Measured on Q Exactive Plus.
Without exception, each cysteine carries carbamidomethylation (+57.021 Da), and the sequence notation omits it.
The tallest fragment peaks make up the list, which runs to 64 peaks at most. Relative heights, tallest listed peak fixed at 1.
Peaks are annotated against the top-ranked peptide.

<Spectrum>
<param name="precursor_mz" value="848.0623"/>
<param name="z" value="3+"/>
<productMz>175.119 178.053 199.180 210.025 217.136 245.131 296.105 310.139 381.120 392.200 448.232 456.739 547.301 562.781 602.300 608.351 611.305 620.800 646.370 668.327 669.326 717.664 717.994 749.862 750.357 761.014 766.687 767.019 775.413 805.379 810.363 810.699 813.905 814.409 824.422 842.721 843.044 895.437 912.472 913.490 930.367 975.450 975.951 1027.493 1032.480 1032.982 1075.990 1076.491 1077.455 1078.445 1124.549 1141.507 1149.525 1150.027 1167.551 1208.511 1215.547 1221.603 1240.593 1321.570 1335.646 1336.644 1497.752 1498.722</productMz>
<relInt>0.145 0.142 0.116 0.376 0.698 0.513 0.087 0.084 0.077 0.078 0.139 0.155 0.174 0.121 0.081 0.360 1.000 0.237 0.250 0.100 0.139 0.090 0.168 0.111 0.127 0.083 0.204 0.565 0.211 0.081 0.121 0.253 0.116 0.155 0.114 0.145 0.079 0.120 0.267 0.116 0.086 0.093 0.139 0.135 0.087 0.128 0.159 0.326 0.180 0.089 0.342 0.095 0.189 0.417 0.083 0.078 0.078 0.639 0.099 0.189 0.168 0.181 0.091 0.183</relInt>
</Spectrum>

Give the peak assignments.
{"y1+": 175.12, "y4+": 448.23, "y5+": 547.30, "y6+": 646.37, "y7+": 775.41, "y8+": 912.47, "y8++": 456.74, "y9+": 1027.49, "y10+": 1124.55, "y10++": 562.78, "y11+": 1221.60, "y11++": 611.31, "y12+": 1335.65, "y12++": 668.33, "y13+": 1498.72, "y13++": 749.86, "y14++": 813.91, "y15++": 895.44, "y16++": 975.45, "y17++": 1032.48, "y18++": 1075.99, "y18+++": 717.66, "y19++": 1149.53, "y19+++": 766.69, "y20+++": 810.36, "b2+": 245.13, "b3+": 392.20, "b10+": 1321.57, "y11-H2O++": 602.30, "a2+": 217.14, "internal-PPD": 310.14, "y18+++ 13C": 717.99, "y13++ 13C": 750.36, "y20+++ 13C": 810.70, "y14++ 13C": 814.41, "y8+ 13C": 913.49, "y16++ 13C": 975.95, "y17++ 13C": 1032.98, "y18++ 13C": 1076.49, "y19++ 13C": 1150.03, "y12+ 13C": 1336.64}

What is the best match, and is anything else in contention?
#1 LMFSNCYKYNPPDHEVVAMAR 0.99